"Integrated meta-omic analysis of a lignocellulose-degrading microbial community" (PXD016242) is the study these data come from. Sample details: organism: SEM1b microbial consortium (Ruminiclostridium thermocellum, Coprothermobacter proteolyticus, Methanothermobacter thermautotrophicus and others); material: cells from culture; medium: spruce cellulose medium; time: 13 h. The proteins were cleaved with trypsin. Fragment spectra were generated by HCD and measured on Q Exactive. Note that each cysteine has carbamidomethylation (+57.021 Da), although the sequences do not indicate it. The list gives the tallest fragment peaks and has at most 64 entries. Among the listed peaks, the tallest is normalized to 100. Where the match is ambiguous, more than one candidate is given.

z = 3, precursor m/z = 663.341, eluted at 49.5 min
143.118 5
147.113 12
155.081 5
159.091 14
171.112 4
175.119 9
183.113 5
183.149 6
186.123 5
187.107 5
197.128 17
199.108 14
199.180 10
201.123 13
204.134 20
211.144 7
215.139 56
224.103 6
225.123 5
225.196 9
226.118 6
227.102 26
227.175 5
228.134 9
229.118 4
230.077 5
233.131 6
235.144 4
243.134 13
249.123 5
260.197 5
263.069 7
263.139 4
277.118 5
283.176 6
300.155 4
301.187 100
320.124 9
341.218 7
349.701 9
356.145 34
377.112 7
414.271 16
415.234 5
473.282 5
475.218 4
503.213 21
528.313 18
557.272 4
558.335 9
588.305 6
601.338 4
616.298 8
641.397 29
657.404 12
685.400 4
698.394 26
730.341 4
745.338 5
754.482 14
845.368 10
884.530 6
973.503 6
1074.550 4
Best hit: ELPEEFLNDM(ox)ILNLPGK
Estimated confidence: 99%
Mods: oxidation on M10; Explained intensity: 67%; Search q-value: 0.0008; Protein match: Citrate synthase (Cthe_3027, A3DJU4); Species: Acetivibrio thermocellus; Measured neutral mass: 1987.001 Da
Annotated peaks: 301.187 = y3 | 215.139 = a2 | 356.145 = int. PEE | 641.397 = y6 | 227.102 = int. PE | 503.213 = int. PEEF | 204.134 = y2 | 528.313 = y5 | 414.271 = y4 | 754.482 = y7 | 199.108 = int. PE-CO | 243.134 = b2 | 147.113 = y1 | 199.180 = int. IL-CO | 228.134 = int. LN | 616.298 = int. PEEFL | 341.218 = int. ILN | 263.069 = int. DM(ox) | 377.112 = int. NDM(ox) | 211.144 = int. LP | 283.176 = y3-H2O | 183.149 = int. LP-CO | 225.123 = b2-H2O | 745.338 = b6 | 187.107 = y2-NH3 | 186.123 = y2-H2O | 249.123 = int. EF-CO | 230.077 = int. ND | 227.175 = int. IL | 155.081 = int. PG | 277.118 = int. EF | 730.341 = int. PEEFLN